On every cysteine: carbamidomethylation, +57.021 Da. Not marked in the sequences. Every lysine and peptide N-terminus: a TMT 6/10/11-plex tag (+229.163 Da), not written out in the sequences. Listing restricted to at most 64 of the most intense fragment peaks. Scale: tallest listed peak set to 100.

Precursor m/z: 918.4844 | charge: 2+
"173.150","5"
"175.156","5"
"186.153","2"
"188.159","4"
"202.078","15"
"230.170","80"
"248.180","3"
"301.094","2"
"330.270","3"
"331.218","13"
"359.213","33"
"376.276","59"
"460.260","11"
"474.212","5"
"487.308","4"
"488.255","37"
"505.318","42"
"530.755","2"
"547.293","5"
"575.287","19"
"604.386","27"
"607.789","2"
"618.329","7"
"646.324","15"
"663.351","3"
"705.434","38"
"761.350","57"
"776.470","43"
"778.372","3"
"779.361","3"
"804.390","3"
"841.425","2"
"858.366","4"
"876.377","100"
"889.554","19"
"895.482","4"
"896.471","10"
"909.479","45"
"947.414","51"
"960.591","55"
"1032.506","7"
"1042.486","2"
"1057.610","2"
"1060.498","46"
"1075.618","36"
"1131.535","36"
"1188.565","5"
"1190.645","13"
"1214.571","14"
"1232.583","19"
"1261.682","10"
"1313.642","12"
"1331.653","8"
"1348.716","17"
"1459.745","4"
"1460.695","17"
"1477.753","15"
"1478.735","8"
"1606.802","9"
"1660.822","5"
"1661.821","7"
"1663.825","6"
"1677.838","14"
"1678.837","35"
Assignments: 376.276 y1 | 505.318 y2 | 604.386 y3 | 705.434 y4 | 776.470 y5 | 889.554 y6 | 960.591 y7 | 1075.618 y8 | 1190.645 y9 | 1261.682 y10 | 1348.716 y11 | 1477.753 y12 | 359.213 b1 | 488.255 b2 | 575.287 b3 | 646.324 b4 | 761.350 b5 | 876.377 b6 | 947.414 b7 | 1060.498 b8 | 1131.535 b9 | 1232.583 b10 | 1331.653 b11 | 1460.695 b12 | 487.308 y2-H2O | 1057.610 y8-H2O | 1459.745 y12-H2O | 858.366 b6-H2O | 1042.486 b8-H2O | 1214.571 b10-H2O | 1313.642 b11-H2O | 331.218 a1 | 460.260 a2 | 547.293 a3 | 618.329 a4 | 1032.506 a8 | 909.479 parent-H2O++ | 230.170 intact tag
Matches:
- EESADDALATVEK (prob. 0.99)
PTMs: only the fixed ones; Mass error: -1.3 ppm; Matched intensity: 86%; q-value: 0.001; Observed mass: 1834.954 Da; Order not fixed by the main ion series: none

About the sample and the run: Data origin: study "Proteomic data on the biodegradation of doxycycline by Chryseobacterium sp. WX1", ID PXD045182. The origin of the sample is Chryseobacterium sp. P567. The sample: strain: WX1; material: cells; time: 24 h; medium: doxycycline degradation medium. The digesting enzyme was trypsin. Mass spectrometer Orbitrap Exploris 480, fragmentation HCD.